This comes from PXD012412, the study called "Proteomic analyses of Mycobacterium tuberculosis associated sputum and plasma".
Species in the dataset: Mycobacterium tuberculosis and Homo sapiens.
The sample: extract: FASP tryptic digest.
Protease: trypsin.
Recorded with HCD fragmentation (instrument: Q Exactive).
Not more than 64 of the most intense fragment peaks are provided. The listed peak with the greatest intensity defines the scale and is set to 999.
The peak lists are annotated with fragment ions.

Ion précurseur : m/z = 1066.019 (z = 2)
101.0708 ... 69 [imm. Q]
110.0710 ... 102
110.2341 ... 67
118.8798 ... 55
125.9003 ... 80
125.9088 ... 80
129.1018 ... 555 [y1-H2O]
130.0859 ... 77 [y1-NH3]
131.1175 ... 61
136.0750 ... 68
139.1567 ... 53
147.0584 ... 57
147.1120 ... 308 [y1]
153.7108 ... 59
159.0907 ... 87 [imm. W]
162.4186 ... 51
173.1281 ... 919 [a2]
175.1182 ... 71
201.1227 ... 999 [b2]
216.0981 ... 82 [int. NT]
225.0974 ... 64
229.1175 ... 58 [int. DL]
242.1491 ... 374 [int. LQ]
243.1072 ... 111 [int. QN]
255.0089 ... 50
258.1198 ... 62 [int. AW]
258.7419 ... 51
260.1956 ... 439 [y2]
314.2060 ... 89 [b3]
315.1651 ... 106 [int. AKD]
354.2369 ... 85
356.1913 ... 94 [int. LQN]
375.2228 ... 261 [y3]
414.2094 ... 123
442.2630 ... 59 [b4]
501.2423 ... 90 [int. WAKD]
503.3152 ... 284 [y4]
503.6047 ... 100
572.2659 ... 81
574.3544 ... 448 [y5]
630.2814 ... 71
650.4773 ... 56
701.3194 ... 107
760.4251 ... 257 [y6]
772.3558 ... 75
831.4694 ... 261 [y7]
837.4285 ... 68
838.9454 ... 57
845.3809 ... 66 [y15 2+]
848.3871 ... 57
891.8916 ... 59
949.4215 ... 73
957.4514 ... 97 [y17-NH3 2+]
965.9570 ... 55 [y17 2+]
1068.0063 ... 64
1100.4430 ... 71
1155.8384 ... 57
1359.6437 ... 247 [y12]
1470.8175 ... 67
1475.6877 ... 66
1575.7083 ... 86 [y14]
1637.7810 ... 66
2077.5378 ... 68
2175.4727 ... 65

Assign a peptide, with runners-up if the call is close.
TVLQNTDGNNNEAWAKDLK
Confidence in the match: 99%

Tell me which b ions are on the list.
b2, b3 and b4.

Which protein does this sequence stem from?
Lactotransferrin (LTF, P02788, Homo sapiens), residues 568 to 586.

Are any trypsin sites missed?
Missed sites: 1, after K16.